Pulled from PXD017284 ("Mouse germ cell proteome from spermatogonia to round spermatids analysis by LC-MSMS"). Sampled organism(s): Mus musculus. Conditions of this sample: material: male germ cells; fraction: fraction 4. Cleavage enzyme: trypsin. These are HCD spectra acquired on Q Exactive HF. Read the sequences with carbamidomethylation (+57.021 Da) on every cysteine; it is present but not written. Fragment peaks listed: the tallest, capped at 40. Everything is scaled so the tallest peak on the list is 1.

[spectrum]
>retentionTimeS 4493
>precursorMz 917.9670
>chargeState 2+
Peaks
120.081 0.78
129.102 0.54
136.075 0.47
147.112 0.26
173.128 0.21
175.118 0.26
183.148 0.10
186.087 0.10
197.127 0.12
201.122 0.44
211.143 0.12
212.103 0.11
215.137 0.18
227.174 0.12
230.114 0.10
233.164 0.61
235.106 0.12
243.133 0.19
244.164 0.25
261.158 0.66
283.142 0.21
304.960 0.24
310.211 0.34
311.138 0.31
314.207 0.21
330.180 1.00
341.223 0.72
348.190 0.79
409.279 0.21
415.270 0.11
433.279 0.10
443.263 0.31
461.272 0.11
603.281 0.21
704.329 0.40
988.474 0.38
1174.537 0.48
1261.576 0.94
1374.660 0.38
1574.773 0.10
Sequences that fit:
1. IFSLLSGEGNITFN(deam)GHK 85%
Modifications: deamidation on N14 | Elemental formula: C83H127N21O26 | Monoisotopic mass: 1833.9261 Da | Explained intensity: 71% | Bond coverage: 9 of 16 | Protein: WD repeat-containing protein 3 (Wdr3, Q8BHB4) | Taxon: Mus musculus | Observed mass: 1833.919 Da | Order taken from the database: I1-F2, G7-E8, G9-I11, F13-H16
Peak labels:
120.081	imm(F)
129.102	y1-H2O
147.112	y1
173.128	internal-SL-CO
197.127	internal-IT-H2O
201.122	internal-SL
215.137	internal-IT
227.174	internal-LL
233.164	a2
235.106	internal-FS
261.158	b2
314.207	internal-SLL
330.180	b3-H2O
348.190	b3
433.279	a4
443.263	b4-H2O
461.272	b4
603.281	y5
704.329	y6
988.474	y9
1174.537	y11
1261.576	y12
1374.660	y13
1574.773	y15